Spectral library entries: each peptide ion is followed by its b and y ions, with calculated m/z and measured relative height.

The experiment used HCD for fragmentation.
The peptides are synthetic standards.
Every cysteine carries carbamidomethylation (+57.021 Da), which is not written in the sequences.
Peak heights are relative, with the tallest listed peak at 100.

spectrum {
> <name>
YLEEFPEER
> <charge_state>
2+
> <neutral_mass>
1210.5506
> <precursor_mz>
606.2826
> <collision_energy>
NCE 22
M/Z	Abund	ion
175.119	2	y1+
265.632	4	y4++
277.155	70	b2+
304.162	5	y2+
339.166	2	y5++
406.197	19	b3+
433.204	2	y3+
468.209	8	y7++
524.751	10	y8++
530.257	65	y4+
535.240	19	b4+
677.325	42	y5+
682.308	12	b5+
806.368	37	y6+
935.411	100	y7+
1048.495	7	y8+
}

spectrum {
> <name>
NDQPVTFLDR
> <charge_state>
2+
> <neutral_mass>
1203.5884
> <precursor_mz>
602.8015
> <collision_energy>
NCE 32
M/Z	Abund	ion
175.119	10	y1+
230.077	17	b2+
290.146	3	y2+
358.136	19	b3+
403.230	8	y3+
424.237	6	y7++
550.298	10	y4+
651.346	20	y5+
750.414	9	y6+
847.467	100	y7+
975.526	5	y8+
}

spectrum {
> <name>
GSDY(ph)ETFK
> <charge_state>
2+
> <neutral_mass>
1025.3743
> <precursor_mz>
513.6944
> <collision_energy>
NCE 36
M/Z	Abund	ion
145.061	49	b2+
147.113	93	y1+
260.088	7	b3+
294.181	89	y2+
395.229	71	y3+
441.668	9	y6++
485.184	10	y7++
503.117	4	b4+
524.271	37	y4+
632.160	2	b5+
767.301	91	y5+
882.328	100	y6+
}

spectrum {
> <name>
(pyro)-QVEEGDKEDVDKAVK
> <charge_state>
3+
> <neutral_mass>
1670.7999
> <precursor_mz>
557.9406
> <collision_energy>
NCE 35
M/Z	Abund	ion
147.113	72	y1+
211.108	76	b2+
223.160	10	y4++
246.181	39	y2+
280.674	8	y5++
317.218	40	y3+
330.208	28	y6++
340.150	36	b3+
387.721	11	y7++
445.313	44	y4+
452.243	4	y8++
469.193	4	b4+
516.290	40	y9++
560.340	50	y5+
573.804	12	y10++
602.314	100	y11++
659.409	19	y6+
666.836	52	y12++
731.357	33	y13++
763.354	2	b14++
774.436	26	y7+
898.379	4	b8+
903.478	24	y8+
1013.406	20	b9+
1031.573	3	y9+
1112.474	2	b10+
1203.622	1	y11+
1227.501	5	b11+
}

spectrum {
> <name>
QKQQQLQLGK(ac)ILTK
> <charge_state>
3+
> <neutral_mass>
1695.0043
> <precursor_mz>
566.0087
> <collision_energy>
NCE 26
M/Z	Abund	ion
147.113	5	y1+
248.160	11	y2+
321.172	6	b5++
351.231	4	y6++
361.245	9	y3+
377.714	16	b6++
385.219	4	b3+
407.773	12	y7++
441.743	13	b7++
471.803	5	y8++
474.329	9	y4+
498.285	6	b8++
513.278	7	b4+
528.345	5	y9++
611.849	3	b10++
641.337	8	b5+
644.434	9	y5+
668.391	2	b11++
701.456	100	y6+
754.421	11	b6+
784.480	8	y13++
814.540	94	y7+
882.479	4	b7+
942.598	39	y8+
1055.682	7	y9+
}

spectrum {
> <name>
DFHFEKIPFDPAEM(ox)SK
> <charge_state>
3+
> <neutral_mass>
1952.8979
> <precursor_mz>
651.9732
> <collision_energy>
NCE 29
M/Z	Abund	ion
147.113	11	y1+
234.145	7	y2+
263.103	2	b2+
339.660	23	y6++
381.180	8	y3+
397.173	3	y7++
400.162	37	b3+
459.229	10	b7++
507.756	19	b8++
510.223	10	y4+
519.234	51	y9++
547.230	12	b4+
575.776	2	y10++
638.803	26	b10++
676.273	22	b5+
678.313	100	y6+
777.879	6	y13++
787.370	2	b13++
793.340	27	y7+
804.367	26	b6+
846.409	5	y14++
917.452	30	b7+
940.408	13	y8+
1037.461	41	y9+
1161.573	2	b9+
}

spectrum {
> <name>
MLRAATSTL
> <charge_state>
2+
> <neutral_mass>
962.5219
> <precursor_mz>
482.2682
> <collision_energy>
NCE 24
M/Z	Abund	ion
132.102	53	y1+
233.150	49	y2+
245.132	4	b2+
320.182	8	y3+
322.681	5	b6++
366.197	5	b7++
401.233	5	b3+
416.721	17	b8++
421.229	5	y4+
472.270	2	b4+
543.307	17	b5+
563.304	1	y6+
644.355	41	b6+
719.405	12	y7+
731.387	67	b7+
832.435	100	b8+
}

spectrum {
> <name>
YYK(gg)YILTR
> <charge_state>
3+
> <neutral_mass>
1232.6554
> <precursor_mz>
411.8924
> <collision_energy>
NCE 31
M/Z	Abund	ion
175.119	22	y1+
195.129	2	y3++
276.167	29	y2+
327.134	7	b2+
389.251	100	y3+
502.335	29	y4+
569.272	13	b3+
665.398	24	y5+
732.335	7	b4+
845.419	1	b5+
}

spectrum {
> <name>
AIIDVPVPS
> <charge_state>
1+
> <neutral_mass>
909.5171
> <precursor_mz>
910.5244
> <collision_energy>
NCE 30
M/Z	Abund	ion
185.128	19	b2+
203.103	100	y2+
298.213	6	b3+
399.224	46	y4+
413.239	45	b4+
498.292	1	y5+
512.308	13	b5+
609.361	11	b6+
708.429	2	b7+
}

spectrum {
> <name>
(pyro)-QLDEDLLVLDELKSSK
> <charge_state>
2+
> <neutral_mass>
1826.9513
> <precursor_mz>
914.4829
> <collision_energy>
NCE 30
M/Z	Abund	ion
147.113	9	y1+
225.123	4	b2+
234.145	8	y2+
321.177	19	y3+
340.150	18	b3+
449.272	14	y4+
469.193	13	b4+
562.356	7	y5+
566.335	5	y10++
584.220	100	b5+
622.877	12	y11++
680.390	7	y12++
691.398	15	y6+
697.304	75	b6+
744.911	6	y13++
802.425	6	y14++
806.425	34	y7+
810.388	32	b7+
909.456	14	b8+
919.509	73	y8+
1018.578	80	y9+
1131.662	45	y10+
1244.746	10	y11+
1359.773	7	y12+
}

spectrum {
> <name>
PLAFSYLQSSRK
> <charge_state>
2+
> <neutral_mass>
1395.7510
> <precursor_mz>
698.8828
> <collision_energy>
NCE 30
M/Z	Abund	ion
147.113	7	y1+
211.144	65	b2+
282.181	70	b3+
390.246	4	y3+
429.250	17	b4+
477.278	17	y4+
484.762	7	y8++
516.282	7	b5+
558.296	9	y9++
593.814	48	y10++
605.337	29	y5+
625.830	7	b11++
650.356	25	y11++
679.345	7	b6+
718.421	34	y6+
881.484	34	y7+
968.516	80	y8+
1115.584	71	y9+
1186.621	100	y10+
1299.706	20	y11+
}

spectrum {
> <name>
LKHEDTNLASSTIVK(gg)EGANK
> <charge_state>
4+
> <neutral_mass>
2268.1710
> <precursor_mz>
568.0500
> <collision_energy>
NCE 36
M/Z	Abund	ion
127.087	2	b3+++
131.081	7	y2++
147.113	27	y1+
242.186	8	b2+
261.156	29	y2+
312.161	4	b5++
332.193	10	y3+
380.701	10	y6++
389.214	70	y4+
419.706	18	b7++
430.235	22	y7++
476.248	29	b8++
486.777	5	y8++
508.288	7	b4+
511.767	25	b9++
518.257	84	y5+
555.283	17	b10++
623.315	11	b5+
624.333	7	y11++
649.323	6	b12++
724.362	17	b6+
760.395	100	y6+
838.405	49	b7+
859.463	98	y7+
951.489	12	b8+
972.547	26	y8+
1022.527	13	b9+
1073.595	12	y9+
1109.559	5	b10+
1160.627	4	y10+
1297.638	5	b12+
}

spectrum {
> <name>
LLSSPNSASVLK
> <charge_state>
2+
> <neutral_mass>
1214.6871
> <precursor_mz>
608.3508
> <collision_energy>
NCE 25
M/Z	Abund	ion
147.113	2	y1+
227.175	37	b2+
260.197	2	y2+
314.207	7	b3+
401.239	2	b4+
408.235	16	y8++
446.297	2	y4+
451.751	4	y9++
495.267	3	y10++
551.809	5	y11++
604.366	1	y6+
718.409	2	y7+
815.462	34	y8+
902.494	15	y9+
989.526	100	y10+
1102.610	5	y11+
}

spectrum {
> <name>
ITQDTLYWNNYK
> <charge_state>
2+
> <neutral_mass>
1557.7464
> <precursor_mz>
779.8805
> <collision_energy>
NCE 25
M/Z	Abund	ion
147.113	7	y1+
215.139	25	b2+
310.176	9	y2+
343.198	4	b3+
424.219	12	y3+
458.225	18	b4+
538.262	37	y4+
559.272	21	b5+
672.356	14	b6+
672.815	30	y10++
723.338	21	y11++
724.341	75	y5+
835.420	7	b7+
887.405	100	y6+
1000.489	38	y7+
1021.499	3	b8+
1101.536	32	y8+
1135.542	1	b9+
1216.563	49	y9+
1249.585	1	b10+
1344.622	25	y10+
1445.670	8	y11+
}